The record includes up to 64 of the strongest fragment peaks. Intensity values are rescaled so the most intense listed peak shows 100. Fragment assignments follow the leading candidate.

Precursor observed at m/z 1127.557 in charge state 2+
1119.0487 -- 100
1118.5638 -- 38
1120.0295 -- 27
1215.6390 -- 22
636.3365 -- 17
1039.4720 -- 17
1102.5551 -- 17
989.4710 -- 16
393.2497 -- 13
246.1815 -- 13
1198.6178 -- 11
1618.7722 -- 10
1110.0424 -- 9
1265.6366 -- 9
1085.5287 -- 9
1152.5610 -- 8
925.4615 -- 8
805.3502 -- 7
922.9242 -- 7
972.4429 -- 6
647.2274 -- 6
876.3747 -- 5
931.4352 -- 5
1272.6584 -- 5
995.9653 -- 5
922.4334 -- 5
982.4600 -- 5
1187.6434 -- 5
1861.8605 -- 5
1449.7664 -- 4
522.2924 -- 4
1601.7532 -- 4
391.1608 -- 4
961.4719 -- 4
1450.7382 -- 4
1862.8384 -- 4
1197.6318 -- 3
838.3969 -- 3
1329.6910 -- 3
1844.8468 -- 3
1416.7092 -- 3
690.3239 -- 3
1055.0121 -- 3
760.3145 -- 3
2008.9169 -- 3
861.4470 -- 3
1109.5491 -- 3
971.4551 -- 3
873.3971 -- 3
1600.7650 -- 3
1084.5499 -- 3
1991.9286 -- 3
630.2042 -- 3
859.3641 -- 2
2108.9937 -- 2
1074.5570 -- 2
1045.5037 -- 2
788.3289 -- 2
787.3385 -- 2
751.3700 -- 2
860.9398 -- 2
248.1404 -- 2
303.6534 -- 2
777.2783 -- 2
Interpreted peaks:
* 246.1815 = y2 +VK
* 393.2497 = y3 +F
* 522.2924 = y4 +E
* 636.3365 = y5 +N
* 751.3700 = y6 +D
* 838.3969 = y7 +S
* 982.4600 = y9 +GS
* 1039.4720 = y10 +G
* 1152.5610 = y11 +L
* 1265.6366 = y12 +L
* 1449.7664 = y14 +AI
* 860.9398 = y16^2 +RD
* 925.4615 = y17^2 +E
* 690.3239 = b5
* 805.3502 = b6 +D
* 876.3747 = b7 +A
* 989.4710 = b8 +I
* 1102.5551 = b9 +L
* 1215.6390 = b10 +L
* 1272.6584 = b11 +G
* 1329.6910 = b12 +G
* 1416.7092 = b13 +S
* 1618.7722 = b15 +SD
* 1861.8605 = b17 +NE
* 931.4352 = b17^2
* 2008.9169 = b18 +F
* 2108.9937 = y19-17
* 1055.0121 = y19-17^2
* 787.3385 = b6-18
* 788.3289 = b6-17
* 859.3641 = b7-17
* 971.4551 = b8-18
* 972.4429 = b8-17
* 1084.5499 = b9-18
* 1085.5287 = b9-17
* 1197.6318 = b10-18
* 1198.6178 = b10-17
* 1600.7650 = b15-18
* 1601.7532 = b15-17
* 1844.8468 = b17-17
* 922.4334 = b17-18^2
* 922.9242 = b17-17^2
* 995.9653 = b18-18^2
* 1045.5037 = b19-18^2
* 248.1404 = a2
* 961.4719 = a8
* 1074.5570 = a9
* 1187.6434 = a10
* 1118.5638 = parent-18^2
* 1119.0487 = parent-17^2
* 391.1608 = int. NEF
* 861.4470 = y16^2 13C
Call: QFEERDAILLGGSSDNEFVK (firm, 99%)
PTMs: none | Elemental formula: C98H152N26O35 | Calculated monoisotopic mass: 2253.0913 Da | Explained intensity: 87% | Bond coverage: 16 of 19 | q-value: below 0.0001 | Stretches of unproven order: Q1-E3, V19-K20

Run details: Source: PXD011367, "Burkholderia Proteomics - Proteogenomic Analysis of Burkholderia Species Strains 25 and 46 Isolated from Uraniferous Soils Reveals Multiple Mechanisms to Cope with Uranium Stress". The material is from Burkholderia sp. H5.7(2011). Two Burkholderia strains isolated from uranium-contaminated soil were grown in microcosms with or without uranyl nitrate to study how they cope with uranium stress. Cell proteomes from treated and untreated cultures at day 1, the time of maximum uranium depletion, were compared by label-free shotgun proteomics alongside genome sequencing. Conditions of this sample: strain: SRS-46; genome: SAMN08567954; material: cells; treatment: untreated (no uranium); dose: 0 µM uranium; time: 1 day; medium: 4 M medium with 0.04% yeast extract. Protein cleavage by trypsin. Spectra from Q Exactive.